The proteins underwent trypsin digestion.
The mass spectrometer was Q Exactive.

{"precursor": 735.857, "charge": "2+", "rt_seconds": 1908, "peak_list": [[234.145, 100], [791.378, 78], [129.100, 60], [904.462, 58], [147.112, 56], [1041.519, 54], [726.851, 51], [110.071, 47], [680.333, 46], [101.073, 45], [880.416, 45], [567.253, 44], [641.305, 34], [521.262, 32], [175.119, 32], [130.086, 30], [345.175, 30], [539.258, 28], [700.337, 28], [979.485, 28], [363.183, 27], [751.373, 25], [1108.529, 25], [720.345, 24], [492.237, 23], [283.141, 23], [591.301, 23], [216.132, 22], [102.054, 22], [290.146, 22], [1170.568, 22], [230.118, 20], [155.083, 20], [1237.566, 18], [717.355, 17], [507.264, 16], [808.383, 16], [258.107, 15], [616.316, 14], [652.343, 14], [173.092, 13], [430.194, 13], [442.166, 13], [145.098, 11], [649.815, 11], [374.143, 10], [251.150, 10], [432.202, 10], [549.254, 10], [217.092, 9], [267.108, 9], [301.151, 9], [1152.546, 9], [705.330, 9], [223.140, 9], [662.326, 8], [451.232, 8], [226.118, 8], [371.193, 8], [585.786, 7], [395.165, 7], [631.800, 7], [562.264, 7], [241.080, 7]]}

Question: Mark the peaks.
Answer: [(102.05, "imm(E)"), (110.07, "imm(H)"), (130.09, "y1-NH3"), (145.10, "a2"), (147.11, "y1"), (155.08, "b2-H2O"), (173.09, "b2"), (216.13, "y2-H2O"), (234.15, "y2"), (251.15, "internal-HL"), (258.11, "internal-QE"), (267.11, "internal-EH"), (283.14, "b3-H2O"), (301.15, "b3"), (345.18, "y3-H2O"), (363.18, "y3"), (395.17, "internal-QEH"), (430.19, "b4"), (432.20, "b8-NH3++"), (451.23, "internal-EHLA"), (492.24, "y4"), (521.26, "y9++"), (539.26, "a5"), (567.25, "b5"), (585.79, "y10++"), (591.30, "y5"), (641.31, "y11-NH3++"), (649.82, "y11++"), (652.34, "a6"), (662.33, "b6-H2O"), (680.33, "b6"), (700.34, "y12++"), (720.35, "y6"), (726.85, "precursor-H2O++"), (751.37, "b7"), (791.38, "y7"), (880.42, "b8"), (904.46, "y8"), (979.49, "b9"), (1041.52, "y9"), (1108.53, "b10"), (1152.55, "y10-H2O"), (1170.57, "y10"), (1237.57, "b11")]

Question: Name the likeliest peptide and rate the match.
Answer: ATQEHLAEVEESK
Probability: 99%

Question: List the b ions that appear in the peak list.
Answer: b2, b3, b4, b5, b6, b7, b8, b9, b10 and b11.

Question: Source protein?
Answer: Nucleoprotein TPR (TPR, A0A8V0ZIK0), residues 409 to 421.

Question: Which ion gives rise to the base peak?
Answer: m/z 234.145 is identified as y2, representing the last 2 residues (SK), charge 1+.

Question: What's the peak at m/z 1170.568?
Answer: The peak at m/z 1170.568 is assigned to y10, which represents the last 10 residues (EHLAEVEESK), charge 1+.